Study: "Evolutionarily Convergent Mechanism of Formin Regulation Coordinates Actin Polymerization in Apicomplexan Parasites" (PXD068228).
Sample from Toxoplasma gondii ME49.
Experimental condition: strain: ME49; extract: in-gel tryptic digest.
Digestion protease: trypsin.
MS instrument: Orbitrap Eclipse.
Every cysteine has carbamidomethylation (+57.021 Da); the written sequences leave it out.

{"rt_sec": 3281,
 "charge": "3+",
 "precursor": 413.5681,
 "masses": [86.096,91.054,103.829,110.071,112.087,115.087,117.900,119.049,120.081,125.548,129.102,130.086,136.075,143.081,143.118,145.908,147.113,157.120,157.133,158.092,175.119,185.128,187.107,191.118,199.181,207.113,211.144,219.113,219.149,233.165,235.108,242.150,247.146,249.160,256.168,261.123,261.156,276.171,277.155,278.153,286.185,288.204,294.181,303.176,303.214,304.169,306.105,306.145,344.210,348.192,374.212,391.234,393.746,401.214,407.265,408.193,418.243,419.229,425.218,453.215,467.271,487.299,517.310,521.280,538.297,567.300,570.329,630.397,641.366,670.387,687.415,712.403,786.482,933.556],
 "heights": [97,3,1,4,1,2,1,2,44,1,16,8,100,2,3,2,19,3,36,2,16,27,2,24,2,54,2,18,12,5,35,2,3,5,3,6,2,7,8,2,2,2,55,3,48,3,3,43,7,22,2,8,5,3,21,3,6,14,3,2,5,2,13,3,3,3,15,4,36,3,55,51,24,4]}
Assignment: AYAFVGIVDKR 99%
Modified residues: none
Chemical formula: C58H91N15O15
Error: +0.5 ppm
Backbone bonds with an ion: 9 of 10
From protein: Bacterial alpha-2-macroglobulin MG10 domain-containing protein (TGME49_215910, A0A125YHY7)
Protein's organism: Toxoplasma gondii
Measured neutral mass: 1237.682 Da
Order not shown by the fragments: A1-Y2
Annotated peaks: 175.119 (y(1)); 303.214 (y(2)); 418.243 (y(3)); 517.310 (y(4)); 630.397 (y(5)); 687.415 (y(6)); 344.210 (y(6)^2+); 786.482 (y(7)); 393.746 (y(7)^2+); 933.556 (y(8)); 235.108 (b(2)); 306.145 (b(3)); 453.215 (b(4)); 158.092 (y(1)-17); 286.185 (y(2)-17); 401.214 (y(3)-17); 670.387 (y(6)-17); 207.113 (a(2)); 278.153 (a(3)); 425.218 (a(4)); 191.118 (AF-28 internal); 219.113 (AF internal); 219.149 (FV-28 internal); 247.146 (FV internal); 86.096 (immonium L/I); 112.087 (immonium R-17); 120.081 (immonium F); 136.075 (immonium Y)